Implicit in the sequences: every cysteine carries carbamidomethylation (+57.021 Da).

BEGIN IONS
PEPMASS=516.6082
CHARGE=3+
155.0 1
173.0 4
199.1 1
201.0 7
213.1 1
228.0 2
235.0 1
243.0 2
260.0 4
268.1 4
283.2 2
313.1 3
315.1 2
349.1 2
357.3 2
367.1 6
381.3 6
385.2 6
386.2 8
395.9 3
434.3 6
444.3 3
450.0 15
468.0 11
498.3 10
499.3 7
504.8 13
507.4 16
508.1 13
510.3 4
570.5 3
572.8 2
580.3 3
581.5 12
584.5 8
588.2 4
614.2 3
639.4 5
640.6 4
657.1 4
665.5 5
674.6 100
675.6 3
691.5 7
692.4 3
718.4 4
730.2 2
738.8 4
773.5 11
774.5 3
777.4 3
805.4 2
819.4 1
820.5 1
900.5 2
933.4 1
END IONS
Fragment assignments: y2 +SR(+6) (268.1); y3 +I (381.3); y4 +E (510.3); y5 +E (639.4); y6^2+ +K(+4) (386.2); y7^2+ +Y (468.0); y9^2+ +QV (581.5); y10^2+ +W (674.6); y10^3+ (450.0); b2 +AE (201.0); b5 +WQV (614.2); b6 +Y (777.4); b9^2+ +K(+4)EE (584.5); b4-NH3 (498.3)
Proposed peptide: AEWQVYK(+4)EEISR(+6)
Probability correct: 0.99
Modifications: a SILAC label on K7 and a heavy SILAC label on R12
Calculated mass: 1546.8025 Da
Error: +0.2 ppm
Share of listed intensity explained: 54%
Cleavages seen: 8 of 11
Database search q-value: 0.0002
Protein match: Transcription factor A, mitochondrial (TFAM, Q00059)
Protein positions: 105-116
Species: Homo sapiens
Measured neutral mass: 1546.803 Da

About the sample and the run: Organism(s): Homo sapiens. Affinity purification of GFP-tagged H/ACA RNP proteins (NAF1, NHP2, GAR1) from inducible HEK293 cells with SILAC labelling against control cells without the tagged protein. The aim is to map the interactome and the assembly intermediates of box H/ACA RNPs. The sample: strain: Flp-In T-REx 293; material: cells; time: 3 h induction. The digest was prepared with trypsin. Instrument = LTQ Orbitrap Elite. The fragment scans are low resolution (about ±0.5 m/z).